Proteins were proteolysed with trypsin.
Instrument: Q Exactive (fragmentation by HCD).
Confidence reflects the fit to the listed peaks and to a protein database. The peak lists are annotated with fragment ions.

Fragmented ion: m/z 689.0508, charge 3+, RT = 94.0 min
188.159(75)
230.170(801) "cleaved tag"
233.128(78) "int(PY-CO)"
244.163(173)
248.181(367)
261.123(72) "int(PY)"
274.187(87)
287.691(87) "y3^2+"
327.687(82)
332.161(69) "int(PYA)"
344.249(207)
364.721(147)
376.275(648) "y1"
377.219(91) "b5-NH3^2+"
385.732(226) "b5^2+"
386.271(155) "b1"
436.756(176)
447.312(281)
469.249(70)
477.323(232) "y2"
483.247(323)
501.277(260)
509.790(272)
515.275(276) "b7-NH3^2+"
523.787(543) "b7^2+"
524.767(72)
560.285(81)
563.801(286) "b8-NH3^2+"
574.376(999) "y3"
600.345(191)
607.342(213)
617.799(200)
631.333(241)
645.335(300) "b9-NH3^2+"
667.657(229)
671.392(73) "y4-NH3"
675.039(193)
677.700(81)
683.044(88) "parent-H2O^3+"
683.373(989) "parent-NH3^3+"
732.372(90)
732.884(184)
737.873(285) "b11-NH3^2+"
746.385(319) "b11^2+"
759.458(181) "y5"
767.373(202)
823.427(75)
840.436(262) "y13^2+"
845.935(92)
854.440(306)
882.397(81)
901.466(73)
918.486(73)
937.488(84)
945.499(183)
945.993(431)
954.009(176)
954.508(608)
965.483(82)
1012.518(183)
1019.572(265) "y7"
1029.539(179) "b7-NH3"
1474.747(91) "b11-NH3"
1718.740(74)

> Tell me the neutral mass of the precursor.
2064.131 Da = 3 × (m/z − 1.00728).

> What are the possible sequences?
[TMT6plex]-RGGNRFEPYANPTK[TMT6plex]
Confidence: confident, 99%